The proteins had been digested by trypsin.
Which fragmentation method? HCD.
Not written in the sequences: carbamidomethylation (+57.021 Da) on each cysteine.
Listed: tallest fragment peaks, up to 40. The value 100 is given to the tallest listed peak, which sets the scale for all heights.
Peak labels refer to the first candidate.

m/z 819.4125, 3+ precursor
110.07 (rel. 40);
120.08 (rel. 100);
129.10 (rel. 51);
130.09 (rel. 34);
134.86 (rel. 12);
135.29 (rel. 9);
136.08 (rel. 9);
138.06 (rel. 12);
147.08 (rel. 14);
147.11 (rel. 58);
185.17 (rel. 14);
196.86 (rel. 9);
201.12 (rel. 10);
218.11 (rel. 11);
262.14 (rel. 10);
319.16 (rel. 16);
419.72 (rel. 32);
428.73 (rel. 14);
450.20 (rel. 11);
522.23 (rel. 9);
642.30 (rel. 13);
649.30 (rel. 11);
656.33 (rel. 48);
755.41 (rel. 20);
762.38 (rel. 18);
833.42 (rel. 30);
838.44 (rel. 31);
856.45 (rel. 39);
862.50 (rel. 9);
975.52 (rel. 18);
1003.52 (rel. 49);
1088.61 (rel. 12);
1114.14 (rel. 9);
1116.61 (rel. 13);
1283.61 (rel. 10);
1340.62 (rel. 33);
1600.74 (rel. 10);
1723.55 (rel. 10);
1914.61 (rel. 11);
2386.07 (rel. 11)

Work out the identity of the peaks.
110.07: imm H | 120.08: imm F | 129.10: y(1)-18 | 130.09: y(1)-17 | 147.11: y(1) | 201.12: VT internal | 262.14: y(2) | 319.16: y(3) | 419.72: b(8)-18^2 | 428.73: b(8)^2 | 450.20: y(4) | 522.23: PDTHA internal | 642.30: y(12)^2 | 649.30: y(6) | 656.33: b(6) | 755.41: b(7) | 762.38: y(7) | 833.42: y(8) | 838.44: b(8)-18 | 856.45: b(8) | 975.52: a(9) | 1003.52: b(9) | 1088.61: a(10) | 1116.61: b(10) | 1283.61: y(12) | 1340.62: y(13)

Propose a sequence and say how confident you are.
RLAAEDVTFIGPDTHAIQAMGDK
Reliability: 0.99

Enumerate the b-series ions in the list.
b6, b7, b8, b9 and b10.

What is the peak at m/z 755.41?
m/z 755.41 represents b(7), namely the first 7 residues (RLAAEDV), charge 1+.